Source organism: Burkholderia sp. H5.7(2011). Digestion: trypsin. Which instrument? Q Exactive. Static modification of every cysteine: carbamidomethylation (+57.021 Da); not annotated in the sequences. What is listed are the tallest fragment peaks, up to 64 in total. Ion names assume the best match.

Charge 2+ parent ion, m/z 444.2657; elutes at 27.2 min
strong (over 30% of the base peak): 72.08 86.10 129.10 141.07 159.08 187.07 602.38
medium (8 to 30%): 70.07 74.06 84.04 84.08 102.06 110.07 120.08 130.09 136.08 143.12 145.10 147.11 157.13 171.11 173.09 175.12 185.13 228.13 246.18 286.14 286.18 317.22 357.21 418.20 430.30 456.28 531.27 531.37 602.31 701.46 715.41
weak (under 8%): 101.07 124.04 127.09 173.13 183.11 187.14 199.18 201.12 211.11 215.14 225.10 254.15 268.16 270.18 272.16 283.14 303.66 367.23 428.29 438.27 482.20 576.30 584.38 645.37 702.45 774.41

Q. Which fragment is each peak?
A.
immonium V 72.08
immonium T 74.06
immonium E-H2O 84.04
immonium K-NH3 84.08
immonium L/I 86.10
immonium E 102.06
y1-H2O 129.10
y1-NH3 130.09
int. VA-CO 143.12
y1 147.11
int. LA-CO 157.13
a2 159.08
int. VA 171.11
int. LA 185.13
b2 187.07
int. TL-CO 187.14
int. TL 215.14
y2 246.18
int. VAT-H2O 254.15
int. VAT 272.16
b3 286.14
y3 317.22
y4 430.30
y6-H2O 584.38
y6 602.38
y7 701.46

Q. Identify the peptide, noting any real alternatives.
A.
- GEVATLAVK (99%)
Likely co-fragmented peptide: TALAIGADR (2+, m/z 444.25): b2 173.09, y1 175.12, b3 286.18, b4 357.21, y4 418.20, y7 715.41